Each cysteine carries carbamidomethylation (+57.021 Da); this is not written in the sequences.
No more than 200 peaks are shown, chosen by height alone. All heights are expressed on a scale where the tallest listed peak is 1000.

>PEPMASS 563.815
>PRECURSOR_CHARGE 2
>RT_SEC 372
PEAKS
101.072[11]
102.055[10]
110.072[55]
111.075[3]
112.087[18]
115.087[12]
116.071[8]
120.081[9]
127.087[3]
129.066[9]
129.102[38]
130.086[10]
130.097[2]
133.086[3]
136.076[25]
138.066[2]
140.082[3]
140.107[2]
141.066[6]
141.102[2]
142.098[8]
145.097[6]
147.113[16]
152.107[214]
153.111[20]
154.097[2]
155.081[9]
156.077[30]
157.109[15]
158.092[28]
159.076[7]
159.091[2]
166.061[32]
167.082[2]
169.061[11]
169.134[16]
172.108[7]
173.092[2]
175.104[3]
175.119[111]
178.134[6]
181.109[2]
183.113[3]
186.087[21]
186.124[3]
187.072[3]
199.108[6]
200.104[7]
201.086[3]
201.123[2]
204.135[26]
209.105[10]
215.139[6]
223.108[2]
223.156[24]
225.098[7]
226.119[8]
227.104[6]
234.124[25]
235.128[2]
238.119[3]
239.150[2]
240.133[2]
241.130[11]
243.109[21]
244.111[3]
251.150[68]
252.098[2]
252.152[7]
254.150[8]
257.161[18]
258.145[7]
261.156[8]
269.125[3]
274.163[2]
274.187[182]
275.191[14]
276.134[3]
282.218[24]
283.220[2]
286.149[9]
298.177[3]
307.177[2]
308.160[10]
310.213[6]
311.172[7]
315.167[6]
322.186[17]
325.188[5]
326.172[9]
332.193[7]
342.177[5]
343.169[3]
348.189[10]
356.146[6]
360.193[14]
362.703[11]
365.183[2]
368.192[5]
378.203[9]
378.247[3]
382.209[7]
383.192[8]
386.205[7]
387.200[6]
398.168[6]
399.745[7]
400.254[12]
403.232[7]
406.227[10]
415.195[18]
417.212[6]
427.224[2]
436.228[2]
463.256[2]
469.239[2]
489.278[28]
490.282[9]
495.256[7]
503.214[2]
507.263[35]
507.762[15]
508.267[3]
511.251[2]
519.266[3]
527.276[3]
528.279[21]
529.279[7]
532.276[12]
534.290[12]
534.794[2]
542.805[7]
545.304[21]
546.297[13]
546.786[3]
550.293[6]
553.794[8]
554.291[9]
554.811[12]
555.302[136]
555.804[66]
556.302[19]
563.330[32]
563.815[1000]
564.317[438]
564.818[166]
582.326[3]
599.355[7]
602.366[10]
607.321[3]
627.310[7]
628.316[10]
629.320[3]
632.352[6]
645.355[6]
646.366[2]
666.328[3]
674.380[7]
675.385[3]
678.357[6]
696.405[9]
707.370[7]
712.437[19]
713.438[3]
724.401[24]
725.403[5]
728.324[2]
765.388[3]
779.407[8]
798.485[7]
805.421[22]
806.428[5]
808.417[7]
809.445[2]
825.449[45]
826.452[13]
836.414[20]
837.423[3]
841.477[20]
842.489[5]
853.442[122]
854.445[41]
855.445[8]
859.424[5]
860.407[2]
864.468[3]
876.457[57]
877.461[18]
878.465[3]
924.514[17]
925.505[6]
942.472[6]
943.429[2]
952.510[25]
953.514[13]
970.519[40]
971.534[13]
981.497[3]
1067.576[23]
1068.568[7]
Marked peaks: 563.815 -> parent^2; 564.317 -> parent^2 13C; 274.187 -> y2; 564.818 -> parent^2 13C2; 555.302 -> parent-NH3^2; 853.442 -> b6; 175.119 -> y1; 555.804 -> parent-NH3^2 13C; 825.449 -> a6; 854.445 -> b6 13C; 970.519 -> y7; 158.092 -> y1-NH3; 952.510 -> b7; 724.401 -> b5; 528.279 -> b4; 841.477 -> y6; 836.414 -> b6-NH3; 712.437 -> y5; 556.302 -> parent-NH3^2 13C2; 415.195 -> b3; 257.161 -> y2-NH3; 112.087 -> Imm-R-NH3; 924.514 -> a7; 157.109 -> y1-H2O; 275.191 -> y2 13C; 826.452 -> a6 13C; 953.514 -> b7 13C; 554.811 -> parent-H2O^2; 362.703 -> b5^2; 102.055 -> Imm-E; 286.149 -> b2; 696.405 -> a5; 855.445 -> b6 13C2; 403.232 -> y3; 529.279 -> b4 13C; 599.355 -> y4; 386.205 -> y3-NH3; 707.370 -> b5-NH3; 398.168 -> b3-NH3; 387.200 -> a3; 725.403 -> b5 13C; 713.438 -> y5 13C; 269.125 -> b2-NH3; 837.423 -> b6-NH3 13C; 582.326 -> y4-NH3; 427.224 -> b6^2; 511.251 -> b4-NH3
Candidate sequences:
* REEIK[Crotonyl]EVR (99%)
Molecular formula: C48H83N15O16
Calculated mass: 1125.6142 Da
Protein match: Elongation factor G (fusA, P0A6N0)
Location: 371-378
Protein's organism: Escherichia coli
Residues whose order the peaks leave open: none

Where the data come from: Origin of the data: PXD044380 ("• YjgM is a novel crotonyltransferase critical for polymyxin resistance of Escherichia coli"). This sample is of Escherichia coli origin. Recorded for this sample: material: whole-cell protein; genotype: wild type; extract: crotonyl-lysine peptide enrichment. The protease used was trypsin. Mass spectrometer: Q Exactive. Fragmentation method: HCD.